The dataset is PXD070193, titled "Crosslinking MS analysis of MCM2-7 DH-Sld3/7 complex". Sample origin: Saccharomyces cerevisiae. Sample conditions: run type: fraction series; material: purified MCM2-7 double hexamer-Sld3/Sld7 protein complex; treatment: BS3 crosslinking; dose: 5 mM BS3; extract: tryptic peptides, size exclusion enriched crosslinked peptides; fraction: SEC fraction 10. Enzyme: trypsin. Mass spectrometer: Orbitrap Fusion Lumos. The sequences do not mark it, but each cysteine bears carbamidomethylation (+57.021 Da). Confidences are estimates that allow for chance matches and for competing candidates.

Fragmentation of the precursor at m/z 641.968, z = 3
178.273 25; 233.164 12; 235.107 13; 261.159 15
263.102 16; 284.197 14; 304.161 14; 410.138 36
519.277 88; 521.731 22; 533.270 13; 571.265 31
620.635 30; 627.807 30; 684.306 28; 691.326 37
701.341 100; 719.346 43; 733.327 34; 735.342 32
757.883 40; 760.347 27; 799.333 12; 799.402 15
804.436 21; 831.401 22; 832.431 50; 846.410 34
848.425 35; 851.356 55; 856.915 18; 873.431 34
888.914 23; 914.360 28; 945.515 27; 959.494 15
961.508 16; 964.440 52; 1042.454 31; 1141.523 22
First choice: FDM[+15.9949]IFIVKDDHNEER
Estimated confidence: very strong
Modifications: oxidation on M3
Chemical formula: C84H126N22O28S
Protein's organism: Saccharomyces cerevisiae
Residues the ladder does not order: H11-E13, E14-R15
Matched peaks:
178.273 25 "unknown"; 233.164 12 "unknown"; 235.107 13 "a2+"; 261.159 15 "unknown"
263.102 16 "b2+"; 284.197 14 "unknown"; 304.161 14 "y2+"; 410.138 36 "b3+"
519.277 88 "unknown"; 521.731 22 "y8++"; 533.270 13 "unknown"; 571.265 31 "y9++"
620.635 30 "p-CH4SO+++"; 627.807 30 "y10++"; 684.306 28 "y5+"; 691.326 37 "unknown"
701.341 100 "y11++"; 719.346 43 "unknown"; 733.327 34 "unknown"; 735.342 32 "unknown"
757.883 40 "y12++"; 760.347 27 "unknown"; 799.333 12 "y6+"; 799.402 15 "y13-CH4SO++"
804.436 21 "unknown"; 831.401 22 "y13++"; 832.431 50 "unknown"; 846.410 34 "unknown"
848.425 35 "unknown"; 851.356 55 "unknown"; 856.915 18 "y14-CH4SO++"; 873.431 34 "unknown"
888.914 23 "y14++"; 914.360 28 "y7+"; 945.515 27 "unknown"; 959.494 15 "unknown"
961.508 16 "unknown"; 964.440 52 "unknown"; 1042.454 31 "y8+"; 1141.523 22 "y9+"